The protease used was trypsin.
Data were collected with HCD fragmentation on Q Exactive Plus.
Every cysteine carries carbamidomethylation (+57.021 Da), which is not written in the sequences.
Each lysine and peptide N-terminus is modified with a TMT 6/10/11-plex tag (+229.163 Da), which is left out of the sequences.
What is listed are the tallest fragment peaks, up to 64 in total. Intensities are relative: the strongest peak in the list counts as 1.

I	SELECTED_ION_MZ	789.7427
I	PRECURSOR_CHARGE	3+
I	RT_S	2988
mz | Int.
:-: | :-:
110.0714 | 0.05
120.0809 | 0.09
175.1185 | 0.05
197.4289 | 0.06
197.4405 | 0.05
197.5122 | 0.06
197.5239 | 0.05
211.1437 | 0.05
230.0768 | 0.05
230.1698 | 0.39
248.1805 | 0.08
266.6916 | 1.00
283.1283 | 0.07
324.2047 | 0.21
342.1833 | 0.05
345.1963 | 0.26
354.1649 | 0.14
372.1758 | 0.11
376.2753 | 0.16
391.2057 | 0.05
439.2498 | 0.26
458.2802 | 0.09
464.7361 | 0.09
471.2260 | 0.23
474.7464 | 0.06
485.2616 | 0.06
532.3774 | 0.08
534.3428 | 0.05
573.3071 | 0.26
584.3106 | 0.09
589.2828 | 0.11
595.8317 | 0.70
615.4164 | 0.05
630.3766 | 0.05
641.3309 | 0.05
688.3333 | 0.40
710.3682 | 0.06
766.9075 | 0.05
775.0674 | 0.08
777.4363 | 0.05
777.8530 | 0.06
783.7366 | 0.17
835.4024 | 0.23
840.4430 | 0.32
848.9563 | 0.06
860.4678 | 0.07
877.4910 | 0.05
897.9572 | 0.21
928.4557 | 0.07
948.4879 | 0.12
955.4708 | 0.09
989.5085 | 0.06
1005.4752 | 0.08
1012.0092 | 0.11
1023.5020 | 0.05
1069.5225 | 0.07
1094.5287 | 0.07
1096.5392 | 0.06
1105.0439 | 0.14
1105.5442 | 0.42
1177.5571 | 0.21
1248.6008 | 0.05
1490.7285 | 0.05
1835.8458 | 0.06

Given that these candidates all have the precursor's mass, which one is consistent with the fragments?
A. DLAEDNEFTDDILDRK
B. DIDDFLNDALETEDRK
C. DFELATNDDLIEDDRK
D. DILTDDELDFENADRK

B: DIDDFLNDALETEDRK. Matched b and y ions: 9 for A, 23 for B, 7 for C and 9 for D.

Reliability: 0.99
Peak identities:
y1: 376.2753
y2: 532.3774
y2²⁺: 266.6916
y3²⁺: 324.2047
y5: 877.4910
y5²⁺: 439.2498
y8²⁺: 595.8317
y10²⁺: 710.3682
y11²⁺: 766.9075
y12²⁺: 840.4430
y13²⁺: 897.9572
y14²⁺: 955.4708
y15²⁺: 1012.0092
b1: 345.1963
b2: 458.2802
b3: 573.3071
b4: 688.3333
b5: 835.4024
b6: 948.4879
b8: 1177.5571
b9: 1248.6008
b11: 1490.7285
b14: 1835.8458
y3-NH3: 630.3766
y5-NH3: 860.4678
y6-NH3: 989.5085
p-H2O³⁺: 783.7366
int ND: 230.0768
immonium F: 120.0809
cleaved tag: 230.1698